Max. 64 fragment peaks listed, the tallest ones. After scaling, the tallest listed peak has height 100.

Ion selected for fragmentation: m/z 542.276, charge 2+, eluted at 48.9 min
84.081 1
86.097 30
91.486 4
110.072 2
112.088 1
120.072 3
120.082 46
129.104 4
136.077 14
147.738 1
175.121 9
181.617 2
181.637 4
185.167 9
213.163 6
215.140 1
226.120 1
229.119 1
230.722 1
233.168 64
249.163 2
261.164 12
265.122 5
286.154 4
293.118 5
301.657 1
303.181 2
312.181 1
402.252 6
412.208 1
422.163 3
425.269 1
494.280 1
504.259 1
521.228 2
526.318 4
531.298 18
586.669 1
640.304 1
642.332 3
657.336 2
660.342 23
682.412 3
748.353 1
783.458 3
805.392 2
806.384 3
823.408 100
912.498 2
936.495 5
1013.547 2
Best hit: FIYEEVQR
Probability correct: 99%
Mods: none
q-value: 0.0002
Residues the ladder does not order: none
Peak labels:
84.081 1 n/a
86.097 30 L/I immonium
91.486 4 n/a
110.072 2 n/a
112.088 1 R-17 immonium
120.072 3 n/a
120.082 46 F immonium
129.104 4 n/a
136.077 14 Y immonium
147.738 1 n/a
175.121 9 y1
181.617 2 n/a
181.637 4 n/a
185.167 9 n/a
213.163 6 n/a
215.140 1 n/a
226.120 1 n/a
229.119 1 n/a
230.722 1 n/a
233.168 64 a2
249.163 2 n/a
261.164 12 b2
265.122 5 int. YE-28
286.154 4 y2-17
293.118 5 int. YE
301.657 1 n/a
303.181 2 y2
312.181 1 n/a
402.252 6 y3
412.208 1 y6^2+
422.163 3 int. YEE
425.269 1 n/a
494.280 1 n/a
504.259 1 n/a
521.228 2 n/a
526.318 4 n/a
531.298 18 y4
586.669 1 n/a
640.304 1 n/a
642.332 3 y5-18
657.336 2 n/a
660.342 23 y5
682.412 3 n/a
748.353 1 n/a
783.458 3 n/a
805.392 2 y6-18
806.384 3 y6-17
823.408 100 y6
912.498 2 n/a
936.495 5 y7
1013.547 2 n/a

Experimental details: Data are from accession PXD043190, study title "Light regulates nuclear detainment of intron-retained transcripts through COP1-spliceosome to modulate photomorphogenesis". Source species: Arabidopsis thaliana. Conditions of this sample: genotype: DCS3 overexpression (HA tag); treatment: immunoprecipitation bait DCS3 (HA tag). The peptides come from proteins digested with trypsin. Spectra were recorded on Orbitrap Fusion using HCD fragmentation.